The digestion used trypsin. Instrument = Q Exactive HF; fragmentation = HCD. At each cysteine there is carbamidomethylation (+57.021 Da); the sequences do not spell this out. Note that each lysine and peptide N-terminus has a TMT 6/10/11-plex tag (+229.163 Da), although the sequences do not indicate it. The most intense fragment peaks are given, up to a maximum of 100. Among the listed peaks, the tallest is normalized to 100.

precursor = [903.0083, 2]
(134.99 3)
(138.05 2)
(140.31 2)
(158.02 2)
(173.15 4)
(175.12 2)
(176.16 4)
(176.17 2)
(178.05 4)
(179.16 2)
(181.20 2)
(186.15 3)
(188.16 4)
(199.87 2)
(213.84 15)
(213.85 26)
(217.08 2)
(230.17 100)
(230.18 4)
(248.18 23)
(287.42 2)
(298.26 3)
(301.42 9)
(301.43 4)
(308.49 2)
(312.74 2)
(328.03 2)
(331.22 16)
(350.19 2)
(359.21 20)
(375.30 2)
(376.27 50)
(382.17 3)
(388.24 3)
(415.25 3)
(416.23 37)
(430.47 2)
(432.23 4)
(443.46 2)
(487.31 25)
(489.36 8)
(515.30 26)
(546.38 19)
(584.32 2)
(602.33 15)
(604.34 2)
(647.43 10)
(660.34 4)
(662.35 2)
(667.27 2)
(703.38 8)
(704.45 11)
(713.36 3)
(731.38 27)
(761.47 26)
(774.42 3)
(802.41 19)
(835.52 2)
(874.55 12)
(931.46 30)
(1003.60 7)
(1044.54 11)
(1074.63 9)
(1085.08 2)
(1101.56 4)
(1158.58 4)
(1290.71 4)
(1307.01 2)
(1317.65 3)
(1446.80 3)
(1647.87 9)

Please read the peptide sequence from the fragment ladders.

For the precursor at m/z 903.0083 in charge state 2+, the neutral mass is 1804.002 Da.

y fragments, read from the C-terminus, starting with one water and one proton (19.018):
y1 376.27: +357.25 = K(+229.16)
y2 489.36: +113.09 = L/I
y3 546.38: +57.02 = G
y4 647.43: +101.05 = T
y5 704.45: +57.02 = G
y6 761.47: +57.02 = G
y7 874.55: +113.08 = L/I
y8 1003.60: +129.05 = E
y9 1074.63: +71.03 = A
y11 1290.71: +216.08 = a gap that could be D + T, or E + S
y 1446.80: +156.09 = a gap that could be R, or G + V
Step from the last y ion to MH+: 358.21 = E with the terminal +229.16

b ions, from the N-terminus, starting at a proton (1.007):
b1 359.21: +358.20 = E with the terminal +229.16
b2 416.23: +57.02 = G
b3 515.30: +99.07 = V
b4 602.33: +87.03 = S
b5 731.38: +129.05 = E
b6 802.41: +71.03 = A
b7 931.46: +129.05 = E
b8 1044.54: +113.08 = L/I
b9 1101.56: +57.02 = G
b10 1158.58: +57.02 = G

The matched peptide reads EGVSEAELGGTGLK and has a calculated mass of 1803.998 Da. Caveat: nothing in these steps tells L from I.

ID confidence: firm, 99%
Peak annotations: 230.17 whole tag, 376.27 y1, 416.23 b2, 931.46 b7, 731.38 b5, 515.30 b3, 761.47 y6, 487.31 a3, 359.21 b1, 546.38 y3, 802.41 b6, 331.22 a1, 602.33 b4, 874.55 y7, 704.45 y5, 1044.54 b8, 647.43 y4, 1074.63 y9, 489.36 y2, 703.38 a5, 1003.60 y8, 1290.71 y11, 1101.56 b9, 1158.58 b10, 713.36 b5-H2O, 774.42 a6, 1446.80 y13, 388.24 a2, 584.32 b4-H2O, 217.08 internal-SE